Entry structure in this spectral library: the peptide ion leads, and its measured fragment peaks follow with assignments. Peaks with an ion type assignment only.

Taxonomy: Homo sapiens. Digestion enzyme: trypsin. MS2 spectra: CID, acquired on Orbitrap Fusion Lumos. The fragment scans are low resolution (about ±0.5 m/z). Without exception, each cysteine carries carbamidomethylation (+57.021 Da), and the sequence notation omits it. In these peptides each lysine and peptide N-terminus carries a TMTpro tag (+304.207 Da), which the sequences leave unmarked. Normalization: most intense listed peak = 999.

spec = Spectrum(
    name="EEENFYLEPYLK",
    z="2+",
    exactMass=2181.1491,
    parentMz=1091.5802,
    Mz=[451.21, 563.19, 564.33, 692.24, 806.29, 824.40, 825.49, 925.38, 935.44, 953.49, 1066.53, 1116.45, 1229.62, 1358.55, 1376.65, 1490.69, 1618.65, 1619.64, 1731.77, 1748.71],
    h=[253, 51, 118, 65, 157, 999, 89, 67, 145, 394, 193, 232, 579, 959, 65, 84, 75, 53, 150, 43],
    ann=["y1", "b2", "y2", "b3", "b4", "y4", "y4 isotope", "a5", "y5-H2O or b5-H2O", "y5", "y6", "b6", "y7", "b8", "y8", "y9", "b10", "b10 isotope", "b11", "y11"]
)
Match probability: 99%

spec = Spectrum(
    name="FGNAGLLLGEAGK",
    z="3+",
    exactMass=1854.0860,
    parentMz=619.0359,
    Mz=[451.22, 489.40, 508.23, 509.08, 545.80, 562.27, 574.32, 579.37, 638.84, 674.35, 702.93, 708.34, 765.31, 977.46],
    h=[255, 222, 637, 93, 382, 458, 178, 137, 338, 999, 308, 46, 82, 55],
    ann=["y1", "b7^2", "y2", "y2 isotope", "b8^2", "y3-NH3", "b9^2", "y3", "b10^2", "b11^2 or y11^2", "b12^2", "y4", "y5", "b7"]
)
Match probability: 99%

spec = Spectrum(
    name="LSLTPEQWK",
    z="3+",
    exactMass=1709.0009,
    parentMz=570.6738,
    Mz=[319.13, 383.28, 451.28, 452.36, 473.22, 487.61, 496.33, 528.36, 537.32, 564.53, 618.25, 621.25, 630.35, 637.23, 638.28, 719.34, 720.41, 765.22, 945.42, 1073.50],
    h=[72, 105, 667, 75, 45, 163, 999, 144, 200, 242, 46, 67, 759, 392, 70, 734, 147, 37, 71, 75],
    ann=["y2^2", "y3^2", "y1", "y1 isotope", "b6^2", "y5-NH3^2 or y5-H2O^2", "y5^2", "b7-H2O^2", "b7^2", "parent-H2O^3", "b3", "b8-H2O^2", "b8^2", "y2", "y2 isotope", "b4", "b4 isotope", "y3", "b6", "b7"]
)
Match probability: 99%